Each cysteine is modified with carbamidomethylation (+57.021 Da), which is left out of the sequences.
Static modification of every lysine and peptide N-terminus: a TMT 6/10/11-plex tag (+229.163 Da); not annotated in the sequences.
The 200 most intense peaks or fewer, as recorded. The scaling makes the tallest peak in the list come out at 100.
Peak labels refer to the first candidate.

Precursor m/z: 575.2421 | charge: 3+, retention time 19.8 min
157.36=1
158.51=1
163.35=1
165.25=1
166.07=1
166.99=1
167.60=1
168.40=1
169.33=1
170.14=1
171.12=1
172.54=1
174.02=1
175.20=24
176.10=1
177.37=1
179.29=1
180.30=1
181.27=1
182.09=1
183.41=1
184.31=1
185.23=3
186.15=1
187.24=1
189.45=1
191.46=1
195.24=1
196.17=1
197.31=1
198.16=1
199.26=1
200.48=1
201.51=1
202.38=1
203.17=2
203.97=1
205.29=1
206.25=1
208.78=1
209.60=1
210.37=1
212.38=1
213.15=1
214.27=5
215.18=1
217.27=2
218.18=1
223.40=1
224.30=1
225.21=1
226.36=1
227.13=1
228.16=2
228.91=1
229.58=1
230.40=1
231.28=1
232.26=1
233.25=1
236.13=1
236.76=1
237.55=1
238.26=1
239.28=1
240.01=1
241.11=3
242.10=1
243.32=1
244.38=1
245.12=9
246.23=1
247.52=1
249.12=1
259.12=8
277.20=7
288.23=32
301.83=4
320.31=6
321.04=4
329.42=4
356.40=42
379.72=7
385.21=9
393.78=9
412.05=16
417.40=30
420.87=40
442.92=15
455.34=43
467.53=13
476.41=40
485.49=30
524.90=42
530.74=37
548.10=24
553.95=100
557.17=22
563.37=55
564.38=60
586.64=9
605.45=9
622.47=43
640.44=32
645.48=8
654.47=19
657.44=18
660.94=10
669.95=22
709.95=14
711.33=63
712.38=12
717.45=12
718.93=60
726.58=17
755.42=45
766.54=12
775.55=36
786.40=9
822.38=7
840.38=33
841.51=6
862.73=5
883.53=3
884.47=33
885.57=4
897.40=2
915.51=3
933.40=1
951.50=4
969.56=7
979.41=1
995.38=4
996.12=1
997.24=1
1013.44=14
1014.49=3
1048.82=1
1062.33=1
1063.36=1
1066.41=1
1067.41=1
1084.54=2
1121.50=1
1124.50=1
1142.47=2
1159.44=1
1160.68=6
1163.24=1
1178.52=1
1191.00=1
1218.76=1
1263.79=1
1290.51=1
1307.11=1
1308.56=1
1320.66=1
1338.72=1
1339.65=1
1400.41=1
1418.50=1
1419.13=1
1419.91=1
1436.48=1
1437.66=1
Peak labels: 175.20 = y1+ +R | 288.23 = y2+ +L | 417.40 = y3+ +E | 564.38 = y4+ +M(+15.99) | 711.33 = y5+ +M(+15.99) | 840.38 = y6+ +E | 420.87 = y6++ | 969.56 = y7+ +E | 485.49 = y7++ | 586.64 = y9++ +SD | 277.20 = b3++ +GS(+79.97)V | 640.44 = b4+ +S | 755.42 = b5+ +D | 884.47 = b6+ +E | 442.92 = b6++ | 1013.44 = b7+ +E | 1160.68 = b8+ +M(+15.99) | 654.47 = b9++ +M(+15.99) | 718.93 = b10++ +E | 775.55 = b11++ +L | 822.38 = y6-H2O+ | 412.05 = y6-H2O++ | 951.50 = y7-H2O+ | 455.34 = b3-H3PO4+ | 657.44 = b5-H3PO4+ | 329.42 = b5-H3PO4++ | 786.40 = b6-H3PO4+ | 393.78 = b6-H3PO4++ | 915.51 = b7-H3PO4+ | 995.38 = b7-H2O+ | 605.45 = b9-H3PO4++ | 645.48 = b9-H2O++ | 669.95 = b10-H3PO4++ | 709.95 = b10-H2O++ | 726.58 = b11-H3PO4++ | 766.54 = b11-H2O++ | 356.40 = b2-H3PO4+ or y5++ | 712.38 = y5+ M+1 | 841.51 = y6+ M+1 | 885.57 = b6+ M+1 | 1014.49 = b7+ M+1
Suggested sequence: GS(+79.97)VSDEEM(+15.99)M(+15.99)ELR
Estimated confidence: high, 98%
Modified residues: phosphorylation on S2, oxidation on M8 and oxidation on M9
Chemical formula: C62[13C]4H112N16[15N]O30PS2
Calculated mass: 1722.7045 Da
Matched intensity: 63%
Bonds covered: 9 of 11
Source protein: Plastin-2 (LCP1, P13796)
Protein positions: 4-15
Species: Homo sapiens
Observed mass: 1722.704 Da

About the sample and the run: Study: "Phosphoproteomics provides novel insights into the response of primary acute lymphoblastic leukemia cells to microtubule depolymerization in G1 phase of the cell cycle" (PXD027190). The sample under study is from Homo sapiens. The sample: strain: ALL-5 primary acute lymphoblastic leukemia cells; material: cells (G1 phase, elutriated); health: acute lymphoblastic leukemia; medium: Iscove's Modified Dulbecco's Medium with supplements; extract: phosphopeptide enriched (TiO2 and Fe-NTA). Digested with trypsin. Instrument = Orbitrap Fusion Lumos. Fragments were measured at unit resolution, so match them within 0.5 m/z.